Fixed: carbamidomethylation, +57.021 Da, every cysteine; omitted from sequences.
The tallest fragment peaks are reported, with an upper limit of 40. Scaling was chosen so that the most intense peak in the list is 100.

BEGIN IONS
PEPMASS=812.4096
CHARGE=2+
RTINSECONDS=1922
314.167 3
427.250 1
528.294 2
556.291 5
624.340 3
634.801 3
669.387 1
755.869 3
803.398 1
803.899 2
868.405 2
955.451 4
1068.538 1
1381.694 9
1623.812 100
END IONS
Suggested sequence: IEIAEISEDKTYGR (99%)
Modified residues: none; Calculated monoisotopic mass: 1622.8152 Da; Mass error: -6.5 ppm; Bonds covered: 8 of 13
Assignments: 314.167 is EIA internal, 427.250 is b4, 556.291 is b5, 624.340 is y5, 634.801 is y11 2+, 669.387 is b6, 755.869 is y13 2+, 803.398 is parent-H2O 2+, 803.899 is parent-NH3 2+, 868.405 is y7, 955.451 is y8, 1068.538 is y9, 1381.694 is y12, 1623.812 is parent

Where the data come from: Enzyme used for proteolysis: trypsin.